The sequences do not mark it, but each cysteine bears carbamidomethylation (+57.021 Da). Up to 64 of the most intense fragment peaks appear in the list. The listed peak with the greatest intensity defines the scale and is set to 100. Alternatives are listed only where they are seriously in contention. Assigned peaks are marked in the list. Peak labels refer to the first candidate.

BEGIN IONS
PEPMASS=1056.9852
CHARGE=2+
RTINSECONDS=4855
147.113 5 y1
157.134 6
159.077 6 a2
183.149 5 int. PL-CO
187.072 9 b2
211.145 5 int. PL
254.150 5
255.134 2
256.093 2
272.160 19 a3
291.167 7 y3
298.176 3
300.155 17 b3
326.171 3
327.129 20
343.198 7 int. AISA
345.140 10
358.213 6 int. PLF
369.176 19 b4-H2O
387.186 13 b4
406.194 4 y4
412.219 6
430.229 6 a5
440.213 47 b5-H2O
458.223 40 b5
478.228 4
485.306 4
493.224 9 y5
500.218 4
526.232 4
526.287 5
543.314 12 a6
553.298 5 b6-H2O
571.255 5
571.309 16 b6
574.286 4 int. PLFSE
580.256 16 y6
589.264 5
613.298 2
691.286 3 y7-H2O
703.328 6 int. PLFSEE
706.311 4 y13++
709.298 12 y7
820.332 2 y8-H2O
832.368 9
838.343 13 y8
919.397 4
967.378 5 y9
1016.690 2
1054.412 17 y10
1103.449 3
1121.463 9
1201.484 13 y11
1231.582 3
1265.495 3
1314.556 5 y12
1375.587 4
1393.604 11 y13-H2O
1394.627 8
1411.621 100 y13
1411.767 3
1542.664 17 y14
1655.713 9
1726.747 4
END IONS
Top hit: DAISALMPLFSEEESSDGSK
Certainty: confident
Calculated mass: 2111.9569 Da
Error: -0.5 ppm
Matched intensity: 76%
Bond coverage: 17 of 19
Protein match: Tudor domain-containing protein 6 (TDRD6, O60522)
Location: 1986-2005
Taxon: Homo sapiens
Observed mass: 2111.956 Da

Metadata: Taxonomy: Homo sapiens. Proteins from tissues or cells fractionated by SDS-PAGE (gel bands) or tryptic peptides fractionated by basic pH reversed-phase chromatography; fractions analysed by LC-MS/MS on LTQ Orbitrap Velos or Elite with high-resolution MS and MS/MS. enzyme=trypsin. Fragmentation mode: HCD.